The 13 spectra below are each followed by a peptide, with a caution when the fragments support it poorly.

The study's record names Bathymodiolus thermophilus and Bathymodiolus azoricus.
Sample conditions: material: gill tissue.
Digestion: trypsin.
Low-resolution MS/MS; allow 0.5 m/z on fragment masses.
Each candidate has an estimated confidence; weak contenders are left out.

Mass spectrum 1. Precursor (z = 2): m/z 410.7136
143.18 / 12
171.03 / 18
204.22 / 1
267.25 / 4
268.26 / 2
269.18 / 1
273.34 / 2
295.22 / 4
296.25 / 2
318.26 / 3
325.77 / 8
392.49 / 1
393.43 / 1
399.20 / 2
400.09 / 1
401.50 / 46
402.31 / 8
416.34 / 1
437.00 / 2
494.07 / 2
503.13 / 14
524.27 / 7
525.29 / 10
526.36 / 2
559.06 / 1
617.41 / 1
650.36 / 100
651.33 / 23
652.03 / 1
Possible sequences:
1. AVFSPDGK (confidence 0.70)
Measured neutral mass: 819.413 Da
Assignments:
143.18 / 12 "a2+"
171.03 / 18 "b2+"
204.22 / 1 "n/a"
267.25 / 4 "n/a"
268.26 / 2 "n/a"
269.18 / 1 "n/a"
273.34 / 2 "n/a"
295.22 / 4 "n/a"
296.25 / 2 "n/a"
318.26 / 3 "b3+"
325.77 / 8 "y6++"
392.49 / 1 "n/a"
393.43 / 1 "n/a"
399.20 / 2 "y4-NH3+"
400.09 / 1 "n/a"
401.50 / 46 "precursor-H2O++"
402.31 / 8 "n/a"
416.34 / 1 "n/a"
437.00 / 2 "n/a"
494.07 / 2 "n/a"
503.13 / 14 "y5+"
524.27 / 7 "n/a"
525.29 / 10 "n/a"
526.36 / 2 "n/a"
559.06 / 1 "n/a"
617.41 / 1 "n/a"
650.36 / 100 "y6+"
651.33 / 23 "y6+ iso1"
652.03 / 1 "n/a"

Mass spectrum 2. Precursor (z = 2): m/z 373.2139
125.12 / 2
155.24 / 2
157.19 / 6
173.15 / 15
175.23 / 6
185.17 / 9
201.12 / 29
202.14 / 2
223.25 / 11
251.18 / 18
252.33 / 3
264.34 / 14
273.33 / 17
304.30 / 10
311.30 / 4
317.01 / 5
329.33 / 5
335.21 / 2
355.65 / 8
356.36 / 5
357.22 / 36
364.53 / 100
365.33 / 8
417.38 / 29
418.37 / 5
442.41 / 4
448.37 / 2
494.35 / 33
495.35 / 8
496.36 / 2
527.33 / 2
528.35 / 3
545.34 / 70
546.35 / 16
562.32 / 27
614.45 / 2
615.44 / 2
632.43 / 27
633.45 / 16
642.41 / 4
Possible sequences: no peptide assigned
Measured neutral mass: 744.413 Da

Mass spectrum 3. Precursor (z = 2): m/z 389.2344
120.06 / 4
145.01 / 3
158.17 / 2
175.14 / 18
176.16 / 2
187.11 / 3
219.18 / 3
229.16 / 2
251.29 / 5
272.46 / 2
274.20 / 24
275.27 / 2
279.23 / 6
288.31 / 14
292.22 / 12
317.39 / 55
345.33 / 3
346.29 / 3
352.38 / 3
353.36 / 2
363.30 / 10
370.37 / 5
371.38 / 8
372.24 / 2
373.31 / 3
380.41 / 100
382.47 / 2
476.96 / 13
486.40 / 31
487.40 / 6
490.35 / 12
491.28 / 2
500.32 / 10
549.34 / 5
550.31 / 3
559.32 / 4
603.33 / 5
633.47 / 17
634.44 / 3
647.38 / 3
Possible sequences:
1. GSFVVLR (confidence 0.50)
Measured neutral mass: 776.454 Da
Assignments:
120.06 / 4 "Imm-F"
145.01 / 3 "b2+"
158.17 / 2 "y1-NH3+"
175.14 / 18 "y1+"
176.16 / 2 "n/a"
187.11 / 3 "n/a"
219.18 / 3 "n/a"
229.16 / 2 "n/a"
251.29 / 5 "n/a"
272.46 / 2 "n/a"
274.20 / 24 "b3-H2O+"
275.27 / 2 "n/a"
279.23 / 6 "n/a"
288.31 / 14 "y2+"
292.22 / 12 "b3+"
317.39 / 55 "y5++"
345.33 / 3 "n/a"
346.29 / 3 "n/a"
352.38 / 3 "n/a"
353.36 / 2 "n/a"
363.30 / 10 "a4+"
370.37 / 5 "y3-NH3+"
371.38 / 8 "n/a"
372.24 / 2 "n/a"
373.31 / 3 "b4-H2O+"
380.41 / 100 "precursor-H2O++"
382.47 / 2 "n/a"
476.96 / 13 "n/a"
486.40 / 31 "y4+"
487.40 / 6 "y4+ iso1"
490.35 / 12 "b5+"
491.28 / 2 "b5+ iso1"
500.32 / 10 "n/a"
549.34 / 5 "n/a"
550.31 / 3 "n/a"
559.32 / 4 "n/a"
603.33 / 5 "b6+"
633.47 / 17 "y5+"
634.44 / 3 "y5+ iso1"
647.38 / 3 "n/a"

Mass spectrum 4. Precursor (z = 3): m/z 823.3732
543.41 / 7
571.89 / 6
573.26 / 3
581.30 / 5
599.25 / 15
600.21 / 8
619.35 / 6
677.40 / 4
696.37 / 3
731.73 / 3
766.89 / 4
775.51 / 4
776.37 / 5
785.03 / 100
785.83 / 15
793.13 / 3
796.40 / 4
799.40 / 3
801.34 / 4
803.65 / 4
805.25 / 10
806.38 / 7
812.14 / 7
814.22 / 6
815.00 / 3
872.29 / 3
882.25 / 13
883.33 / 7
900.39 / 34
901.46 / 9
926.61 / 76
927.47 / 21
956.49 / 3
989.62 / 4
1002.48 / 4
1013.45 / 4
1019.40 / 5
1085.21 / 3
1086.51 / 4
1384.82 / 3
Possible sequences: unknown
Measured neutral mass: 2467.098 Da

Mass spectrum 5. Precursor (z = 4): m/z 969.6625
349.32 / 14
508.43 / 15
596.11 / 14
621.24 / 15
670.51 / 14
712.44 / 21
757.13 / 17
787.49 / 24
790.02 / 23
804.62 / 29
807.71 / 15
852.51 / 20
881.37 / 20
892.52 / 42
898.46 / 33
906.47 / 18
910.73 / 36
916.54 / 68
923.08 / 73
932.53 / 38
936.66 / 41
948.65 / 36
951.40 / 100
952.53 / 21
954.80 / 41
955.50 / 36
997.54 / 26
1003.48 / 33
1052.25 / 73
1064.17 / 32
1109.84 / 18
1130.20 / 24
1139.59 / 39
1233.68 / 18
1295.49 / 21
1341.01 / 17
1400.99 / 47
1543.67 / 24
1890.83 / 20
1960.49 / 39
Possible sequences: not identified
Measured neutral mass: 3874.621 Da

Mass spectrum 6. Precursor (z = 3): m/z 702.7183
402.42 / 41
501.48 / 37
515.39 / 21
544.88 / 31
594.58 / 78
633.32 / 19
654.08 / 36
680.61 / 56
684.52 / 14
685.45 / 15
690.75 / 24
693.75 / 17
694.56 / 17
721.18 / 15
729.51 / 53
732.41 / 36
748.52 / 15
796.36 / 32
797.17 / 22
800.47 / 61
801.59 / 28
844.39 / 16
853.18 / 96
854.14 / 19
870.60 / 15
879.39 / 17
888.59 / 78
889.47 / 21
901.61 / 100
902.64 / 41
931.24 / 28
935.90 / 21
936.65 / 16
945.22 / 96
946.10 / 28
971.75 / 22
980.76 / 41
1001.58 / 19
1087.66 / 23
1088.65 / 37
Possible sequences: no confident match
Measured neutral mass: 2105.133 Da

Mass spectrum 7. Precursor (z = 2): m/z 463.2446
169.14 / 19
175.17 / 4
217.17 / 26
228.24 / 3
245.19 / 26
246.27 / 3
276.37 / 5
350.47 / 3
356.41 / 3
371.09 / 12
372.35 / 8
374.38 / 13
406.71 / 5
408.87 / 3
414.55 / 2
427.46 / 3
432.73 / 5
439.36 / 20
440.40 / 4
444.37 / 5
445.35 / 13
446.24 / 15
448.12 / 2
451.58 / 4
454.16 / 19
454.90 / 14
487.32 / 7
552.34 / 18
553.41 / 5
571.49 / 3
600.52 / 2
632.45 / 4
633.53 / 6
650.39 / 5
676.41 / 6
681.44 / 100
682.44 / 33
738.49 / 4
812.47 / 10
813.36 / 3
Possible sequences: unassigned
Measured neutral mass: 924.475 Da

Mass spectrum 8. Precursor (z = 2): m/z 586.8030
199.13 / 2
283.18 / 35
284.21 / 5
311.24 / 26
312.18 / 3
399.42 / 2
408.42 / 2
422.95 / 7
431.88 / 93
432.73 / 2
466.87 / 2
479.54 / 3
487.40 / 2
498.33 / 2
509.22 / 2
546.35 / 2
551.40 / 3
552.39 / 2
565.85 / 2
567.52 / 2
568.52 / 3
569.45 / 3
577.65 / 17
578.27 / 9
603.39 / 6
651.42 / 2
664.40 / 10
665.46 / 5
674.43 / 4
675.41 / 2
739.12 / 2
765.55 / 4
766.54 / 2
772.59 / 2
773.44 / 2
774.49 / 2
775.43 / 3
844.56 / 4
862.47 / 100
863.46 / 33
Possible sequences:
1. YFPTPSFSVK (confidence 0.75)
Measured neutral mass: 1171.591 Da
Assignments:
199.13 / 2 "n/a"
283.18 / 35 "a2+"
284.21 / 5 "n/a"
311.24 / 26 "b2+"
312.18 / 3 "n/a"
399.42 / 2 "n/a"
408.42 / 2 "n/a"
422.95 / 7 "n/a"
431.88 / 93 "y8++"
432.73 / 2 "n/a"
466.87 / 2 "n/a"
479.54 / 3 "n/a"
487.40 / 2 "n/a"
498.33 / 2 "n/a"
509.22 / 2 "b4+"
546.35 / 2 "n/a"
551.40 / 3 "n/a"
552.39 / 2 "n/a"
565.85 / 2 "n/a"
567.52 / 2 "n/a"
568.52 / 3 "n/a"
569.45 / 3 "n/a"
577.65 / 17 "precursor-H2O++"
578.27 / 9 "n/a"
603.39 / 6 "n/a"
651.42 / 2 "n/a"
664.40 / 10 "y6+"
665.46 / 5 "n/a"
674.43 / 4 "n/a"
675.41 / 2 "n/a"
739.12 / 2 "n/a"
765.55 / 4 "y7+"
766.54 / 2 "y7+ iso1"
772.59 / 2 "n/a"
773.44 / 2 "n/a"
774.49 / 2 "n/a"
775.43 / 3 "n/a"
844.56 / 4 "y8-H2O+"
862.47 / 100 "y8+"
863.46 / 33 "y8+ iso1"

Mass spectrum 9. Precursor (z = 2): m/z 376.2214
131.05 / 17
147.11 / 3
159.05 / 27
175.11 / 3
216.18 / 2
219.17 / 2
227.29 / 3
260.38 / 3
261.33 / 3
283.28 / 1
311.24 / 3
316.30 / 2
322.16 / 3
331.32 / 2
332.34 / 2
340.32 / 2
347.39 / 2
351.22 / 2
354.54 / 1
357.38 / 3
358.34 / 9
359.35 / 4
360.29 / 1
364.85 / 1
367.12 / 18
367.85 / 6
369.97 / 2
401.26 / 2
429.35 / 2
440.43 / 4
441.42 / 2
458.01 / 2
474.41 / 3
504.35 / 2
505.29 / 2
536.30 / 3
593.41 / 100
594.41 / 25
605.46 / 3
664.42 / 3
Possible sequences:
1. SAGYLLK (confidence 0.70)
Measured neutral mass: 750.428 Da
Assignments:
131.05 / 17 "a2+"
147.11 / 3 "y1+"
159.05 / 27 "b2+"
175.11 / 3 "n/a"
216.18 / 2 "n/a"
219.17 / 2 "n/a"
227.29 / 3 "n/a"
260.38 / 3 "n/a"
261.33 / 3 "n/a"
283.28 / 1 "n/a"
311.24 / 3 "n/a"
316.30 / 2 "n/a"
322.16 / 3 "n/a"
331.32 / 2 "n/a"
332.34 / 2 "n/a"
340.32 / 2 "n/a"
347.39 / 2 "n/a"
351.22 / 2 "n/a"
354.54 / 1 "n/a"
357.38 / 3 "n/a"
358.34 / 9 "n/a"
359.35 / 4 "n/a"
360.29 / 1 "n/a"
364.85 / 1 "n/a"
367.12 / 18 "precursor-H2O++"
367.85 / 6 "n/a"
369.97 / 2 "n/a"
401.26 / 2 "n/a"
429.35 / 2 "n/a"
440.43 / 4 "n/a"
441.42 / 2 "n/a"
458.01 / 2 "n/a"
474.41 / 3 "n/a"
504.35 / 2 "n/a"
505.29 / 2 "n/a"
536.30 / 3 "y4+"
593.41 / 100 "y5+"
594.41 / 25 "y5+ iso1"
605.46 / 3 "b6+"
664.42 / 3 "y6+"

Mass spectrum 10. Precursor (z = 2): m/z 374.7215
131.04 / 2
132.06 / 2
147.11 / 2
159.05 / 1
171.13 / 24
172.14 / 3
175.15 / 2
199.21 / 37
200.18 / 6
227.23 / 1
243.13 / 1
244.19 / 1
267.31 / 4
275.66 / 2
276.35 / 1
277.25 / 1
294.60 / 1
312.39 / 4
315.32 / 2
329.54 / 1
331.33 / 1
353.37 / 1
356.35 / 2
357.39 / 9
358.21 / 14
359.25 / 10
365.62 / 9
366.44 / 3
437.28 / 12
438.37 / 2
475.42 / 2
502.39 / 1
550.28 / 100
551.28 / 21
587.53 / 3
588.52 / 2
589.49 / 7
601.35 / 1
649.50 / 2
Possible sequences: none found
Measured neutral mass: 747.428 Da

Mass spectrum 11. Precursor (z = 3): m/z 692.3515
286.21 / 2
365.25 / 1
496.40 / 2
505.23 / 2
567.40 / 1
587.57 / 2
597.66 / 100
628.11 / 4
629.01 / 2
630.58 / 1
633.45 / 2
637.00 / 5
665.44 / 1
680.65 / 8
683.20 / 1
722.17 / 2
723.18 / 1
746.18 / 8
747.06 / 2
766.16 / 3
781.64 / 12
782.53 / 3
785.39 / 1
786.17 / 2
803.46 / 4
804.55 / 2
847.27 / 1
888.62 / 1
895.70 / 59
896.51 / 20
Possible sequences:
1. EGVPMATPVFDGIKEEDIK (confidence 0.90)
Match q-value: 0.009 | Measured neutral mass: 2074.033 Da
Assignments:
286.21 / 2 "b3+"
365.25 / 1 "n/a"
496.40 / 2 "n/a"
505.23 / 2 "n/a"
567.40 / 1 "n/a"
587.57 / 2 "n/a"
597.66 / 100 "y10++ or y16+++"
628.11 / 4 "n/a"
629.01 / 2 "n/a"
630.58 / 1 "n/a"
633.45 / 2 "n/a"
637.00 / 5 "n/a"
665.44 / 1 "n/a"
680.65 / 8 "n/a"
683.20 / 1 "n/a"
722.17 / 2 "b14++"
723.18 / 1 "n/a"
746.18 / 8 "y13++"
747.06 / 2 "n/a"
766.16 / 3 "n/a"
781.64 / 12 "y14++"
782.53 / 3 "n/a"
785.39 / 1 "n/a"
786.17 / 2 "n/a"
803.46 / 4 "n/a"
804.55 / 2 "n/a"
847.27 / 1 "n/a"
888.62 / 1 "n/a"
895.70 / 59 "y16++"
896.51 / 20 "n/a"

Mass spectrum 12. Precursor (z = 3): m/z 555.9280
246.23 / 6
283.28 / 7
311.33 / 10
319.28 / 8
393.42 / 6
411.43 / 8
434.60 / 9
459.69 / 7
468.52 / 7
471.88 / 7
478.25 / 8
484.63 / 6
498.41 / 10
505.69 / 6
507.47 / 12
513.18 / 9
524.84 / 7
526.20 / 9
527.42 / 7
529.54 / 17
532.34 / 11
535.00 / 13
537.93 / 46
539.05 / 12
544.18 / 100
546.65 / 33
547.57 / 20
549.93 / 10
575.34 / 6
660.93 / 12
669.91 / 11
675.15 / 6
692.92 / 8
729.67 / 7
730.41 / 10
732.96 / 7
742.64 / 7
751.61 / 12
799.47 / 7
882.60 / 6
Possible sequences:
1. EREISDHTAESTYK (confidence 0.65)
Measured neutral mass: 1664.762 Da
Assignments:
246.23 / 6 "n/a"
283.28 / 7 "n/a"
311.33 / 10 "n/a"
319.28 / 8 "n/a"
393.42 / 6 "y3-H2O+"
411.43 / 8 "y3+"
434.60 / 9 "b7++"
459.69 / 7 "n/a"
468.52 / 7 "n/a"
471.88 / 7 "n/a"
478.25 / 8 "n/a"
484.63 / 6 "n/a"
498.41 / 10 "y4+"
505.69 / 6 "n/a"
507.47 / 12 "n/a"
513.18 / 9 "y13+++"
524.84 / 7 "n/a"
526.20 / 9 "y9++"
527.42 / 7 "n/a"
529.54 / 17 "n/a"
532.34 / 11 "n/a"
535.00 / 13 "n/a"
537.93 / 46 "n/a"
539.05 / 12 "n/a"
544.18 / 100 "n/a"
546.65 / 33 "n/a"
547.57 / 20 "n/a"
549.93 / 10 "n/a"
575.34 / 6 "n/a"
660.93 / 12 "n/a"
669.91 / 11 "b12-H2O++"
675.15 / 6 "n/a"
692.92 / 8 "n/a"
729.67 / 7 "n/a"
730.41 / 10 "b6+"
732.96 / 7 "n/a"
742.64 / 7 "n/a"
751.61 / 12 "b13-H2O++"
799.47 / 7 "y7+"
882.60 / 6 "n/a"

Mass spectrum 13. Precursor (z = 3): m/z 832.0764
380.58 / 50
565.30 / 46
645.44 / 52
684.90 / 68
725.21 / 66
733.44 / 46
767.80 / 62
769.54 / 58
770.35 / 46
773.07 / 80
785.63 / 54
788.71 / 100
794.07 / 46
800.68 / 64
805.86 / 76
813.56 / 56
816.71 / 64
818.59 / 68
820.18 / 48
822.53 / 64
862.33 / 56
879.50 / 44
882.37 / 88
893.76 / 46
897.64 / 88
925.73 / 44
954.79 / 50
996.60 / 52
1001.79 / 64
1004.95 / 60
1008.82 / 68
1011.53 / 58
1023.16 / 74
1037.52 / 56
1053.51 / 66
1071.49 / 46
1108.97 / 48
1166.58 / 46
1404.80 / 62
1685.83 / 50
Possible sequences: unidentified
Measured neutral mass: 2493.207 Da